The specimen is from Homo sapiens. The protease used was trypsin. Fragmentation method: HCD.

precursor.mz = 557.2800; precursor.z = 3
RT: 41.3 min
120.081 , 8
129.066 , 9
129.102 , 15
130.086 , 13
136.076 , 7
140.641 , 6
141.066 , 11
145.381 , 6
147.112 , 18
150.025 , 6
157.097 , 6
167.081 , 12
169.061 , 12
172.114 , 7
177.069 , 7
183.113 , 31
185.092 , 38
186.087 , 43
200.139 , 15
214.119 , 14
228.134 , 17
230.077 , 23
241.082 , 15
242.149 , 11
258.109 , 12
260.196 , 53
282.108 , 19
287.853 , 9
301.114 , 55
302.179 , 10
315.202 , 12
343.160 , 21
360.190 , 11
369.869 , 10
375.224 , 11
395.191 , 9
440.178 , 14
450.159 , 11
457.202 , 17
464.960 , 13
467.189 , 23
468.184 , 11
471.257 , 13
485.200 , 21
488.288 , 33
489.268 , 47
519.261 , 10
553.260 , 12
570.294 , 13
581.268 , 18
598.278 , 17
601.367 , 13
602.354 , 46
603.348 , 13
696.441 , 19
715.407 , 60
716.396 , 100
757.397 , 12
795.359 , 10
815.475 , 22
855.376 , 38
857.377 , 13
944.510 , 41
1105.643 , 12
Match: ANDPSLQEVNLNN[+0.9840]IK
Probability correct: 0.85
Molecular formula: C70H116N20O27
Monoisotopic mass: 1668.8319 Da
Precursor error: -8.2 ppm
Protein: Tropomodulin-2 (TMOD2, Q9NZR1)
Protein positions: 194-208
Organism: Homo sapiens
Order taken from the database: A1-N2, P4-S5
Labelled peaks: 129.10 [y1-H2O]; 130.09 [y1-NH3]; 147.11 [y1]; 157.10 [int(PS-CO)]; 167.08 [int(PS-H2O)]; 169.06 [b2-NH3]; 185.09 [int(PS)]; 186.09 [b2]; 200.14 [int(NL-CO)]; 214.12 [int(VN)]; 228.13 [int(NL)]; 230.08 [int(ND)]; 242.15 [int(LQ)]; 258.11 [int(QE)]; 260.20 [y2]; 301.11 [b3]; 343.16 [int(EVN)]; 375.22 [y3]; 457.20 [a5]; 467.19 [b5-H2O]; 471.26 [y4-H2O]; 485.20 [b5]; 489.27 [y4]; 581.27 [b6-NH3]; 598.28 [b6]; 602.35 [y5]; 716.40 [y6]; 815.48 [y7]; 855.38 [b8]; 944.51 [y8]